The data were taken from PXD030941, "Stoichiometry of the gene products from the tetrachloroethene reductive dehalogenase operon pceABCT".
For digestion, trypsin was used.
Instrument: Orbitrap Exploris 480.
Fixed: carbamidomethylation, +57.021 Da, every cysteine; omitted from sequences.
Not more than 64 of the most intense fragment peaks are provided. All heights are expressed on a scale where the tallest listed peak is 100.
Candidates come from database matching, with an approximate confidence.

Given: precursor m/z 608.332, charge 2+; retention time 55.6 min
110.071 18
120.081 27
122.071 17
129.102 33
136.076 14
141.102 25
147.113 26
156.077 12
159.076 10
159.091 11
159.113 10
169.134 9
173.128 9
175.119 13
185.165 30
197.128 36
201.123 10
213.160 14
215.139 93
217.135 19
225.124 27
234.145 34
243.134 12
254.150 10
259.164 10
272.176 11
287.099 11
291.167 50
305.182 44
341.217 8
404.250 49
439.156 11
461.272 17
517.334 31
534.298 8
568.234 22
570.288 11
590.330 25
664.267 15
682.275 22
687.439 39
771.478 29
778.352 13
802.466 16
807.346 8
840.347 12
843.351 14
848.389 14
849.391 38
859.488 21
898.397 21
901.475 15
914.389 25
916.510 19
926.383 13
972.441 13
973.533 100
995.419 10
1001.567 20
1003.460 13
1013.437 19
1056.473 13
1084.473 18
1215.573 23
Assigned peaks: 147.113: y1; 234.145: y2; 305.182: y3; 404.250: y4; 517.334: y5; 687.439: y7; 802.466: y8; 859.488: y9; 916.510: y10; 973.533: y11; 243.134: b2; 129.102: y1-H2O; 225.124: b2-H2O; 568.234: b7-H2O; 215.139: a2; 287.099: int GGGD
Best candidate: ELGGGDGLLVASK
Certainty: almost certain, 99%
Other contenders: nothing close
Intensity explained: 42%
Cleavages seen: 10 of 12
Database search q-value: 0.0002
Termini: one end was not made by the enzyme
Order not fixed by the main ion series: E1-L2, G7-L8